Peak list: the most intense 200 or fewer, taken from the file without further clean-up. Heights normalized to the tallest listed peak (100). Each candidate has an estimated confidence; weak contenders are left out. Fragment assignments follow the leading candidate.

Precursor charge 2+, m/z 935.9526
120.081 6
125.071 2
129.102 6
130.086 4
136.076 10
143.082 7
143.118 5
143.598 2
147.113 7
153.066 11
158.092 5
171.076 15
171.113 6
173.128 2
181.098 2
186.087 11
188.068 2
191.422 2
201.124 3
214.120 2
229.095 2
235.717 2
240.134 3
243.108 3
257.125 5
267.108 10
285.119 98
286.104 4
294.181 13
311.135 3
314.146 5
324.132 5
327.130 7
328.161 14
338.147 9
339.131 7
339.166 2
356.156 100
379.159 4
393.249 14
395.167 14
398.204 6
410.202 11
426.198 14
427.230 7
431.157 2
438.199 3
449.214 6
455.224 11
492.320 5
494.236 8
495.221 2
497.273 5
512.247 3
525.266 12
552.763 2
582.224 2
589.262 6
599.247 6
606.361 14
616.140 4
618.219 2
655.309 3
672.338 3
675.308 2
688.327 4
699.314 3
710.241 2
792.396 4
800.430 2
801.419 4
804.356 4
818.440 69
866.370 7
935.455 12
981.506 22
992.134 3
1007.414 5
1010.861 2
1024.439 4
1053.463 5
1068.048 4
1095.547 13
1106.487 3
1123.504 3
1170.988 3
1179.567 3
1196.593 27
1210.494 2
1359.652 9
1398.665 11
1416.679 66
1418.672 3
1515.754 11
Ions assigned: 120.081: F immonium | 129.102: y1-H2O+ | 130.086: y1-NH3+ | 136.076: Y immonium | 143.082: a2+ | 143.118: internal AV-CO | 147.113: y1+ | 153.066: b2-H2O+ | 158.092: internal AN-CO | 171.076: b2+ | 171.113: internal AV | 186.087: internal AN | 214.120: internal NV | 257.125: a3+ | 267.108: b3-H2O+ | 285.119: b3+ | 294.181: y2+ | 327.130: internal PDN | 328.161: a4+ | 338.147: b4-H2O+ | 339.131: b4-NH3+ | 356.156: b4+ | 379.159: internal YTN | 393.249: y3+ | 426.198: internal PDNV | 427.230: a5+ | 438.199: b5-NH3+ | 455.224: b5+ | 492.320: y4+ | 494.236: b6-H2O+ | 495.221: b6-NH3+ | 512.247: b6+ | 525.266: internal PDNVV | 606.361: y5+ | 672.338: internal PDNVVF | 675.308: b7+ | 800.430: y7-H2O+ | 801.419: y7-NH3+ | 818.440: y7+ | 981.506: y8+ | 1053.463: b10+ | 1095.547: y9+ | 1179.567: y10-NH3+ | 1196.593: y10+ | 1359.652: y11+ | 1398.665: y12-H2O+ | 1416.679: y12+ | 1515.754: y13+
Matches:
1. (ac)-GANAVGYTNYPDNVVFK, low
Measured neutral mass: 1869.891 Da

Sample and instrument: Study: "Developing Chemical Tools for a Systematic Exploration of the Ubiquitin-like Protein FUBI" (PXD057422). This sample is of Homo sapiens origin. Experimental condition: strain: HEK293T; material: cell lysate pulldown; extract: neutravidin affinity pulldown. Protease for the digest: trypsin. The measurements were made on Orbitrap Exploris 480. Charge deconvolution was applied to those fragments whose charge was readable.